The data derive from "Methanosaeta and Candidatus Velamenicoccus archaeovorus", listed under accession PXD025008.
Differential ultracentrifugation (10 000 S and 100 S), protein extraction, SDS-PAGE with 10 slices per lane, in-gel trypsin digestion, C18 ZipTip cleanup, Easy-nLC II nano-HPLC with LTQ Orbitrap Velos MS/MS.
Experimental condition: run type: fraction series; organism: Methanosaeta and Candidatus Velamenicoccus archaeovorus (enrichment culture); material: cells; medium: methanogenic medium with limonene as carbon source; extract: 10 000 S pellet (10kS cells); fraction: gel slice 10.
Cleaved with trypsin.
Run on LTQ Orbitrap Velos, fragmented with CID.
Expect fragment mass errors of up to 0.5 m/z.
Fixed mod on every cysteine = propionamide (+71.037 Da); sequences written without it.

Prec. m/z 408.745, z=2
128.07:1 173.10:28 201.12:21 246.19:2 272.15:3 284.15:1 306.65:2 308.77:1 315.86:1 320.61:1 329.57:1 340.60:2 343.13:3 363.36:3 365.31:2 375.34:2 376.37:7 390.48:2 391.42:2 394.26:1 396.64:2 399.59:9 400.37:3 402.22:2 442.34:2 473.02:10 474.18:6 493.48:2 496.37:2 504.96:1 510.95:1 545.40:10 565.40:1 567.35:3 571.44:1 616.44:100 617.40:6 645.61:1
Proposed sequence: SIAAVEVK (99%)
Chemical formula: C36H65N9O12; Calculated mass: 815.4753 Da; Bond coverage: 4 of 7; Observed mass: 815.475 Da; Stretches of unproven order: V5-K8
Explained peaks: 173.10 -> a2; 201.12 -> b2; 272.15 -> b3; 343.13 -> b4; 365.31 -> y7^2; 399.59 -> precursor-H2O^2; 545.40 -> y5; 616.44 -> y6; 617.40 -> y6 isotope